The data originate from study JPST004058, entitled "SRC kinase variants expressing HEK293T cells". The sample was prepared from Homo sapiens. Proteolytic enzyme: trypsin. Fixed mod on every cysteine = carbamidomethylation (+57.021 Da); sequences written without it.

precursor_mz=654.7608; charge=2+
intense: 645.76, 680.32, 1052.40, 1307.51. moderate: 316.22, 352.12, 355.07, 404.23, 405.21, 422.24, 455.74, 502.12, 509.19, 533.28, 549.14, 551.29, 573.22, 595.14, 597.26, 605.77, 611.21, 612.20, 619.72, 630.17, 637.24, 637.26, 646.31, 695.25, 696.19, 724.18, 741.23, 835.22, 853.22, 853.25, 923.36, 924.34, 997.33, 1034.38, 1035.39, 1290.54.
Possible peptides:
* QQEY[Phospho]EEQFK [99%]
Elemental formula: C54H78N13O23P
Calculated mass: 1307.5071 Da
Matched intensity: 55%
Protein match: PSME3-interacting protein (PSME3IP1, Q9GZU8)
Protein positions: 66-74
Protein's organism: Homo sapiens
Precursor neutral mass: 1307.507 Da
Peak assignments:
- y3, 422.24
- y4, 551.29
- y5, 680.32
- y6, 923.36
- y7, 1052.40
- y3-H2O, 404.23
- y3-NH3, 405.21
- y4-H2O, 533.28
- y7-H2O, 1034.38
- y7-NH3, 1035.39
- b7-H2O, 997.33
- p-H3PO4^2, 605.77
- p-H2O^2, 645.76
- EY[Phospho]E internal, 502.12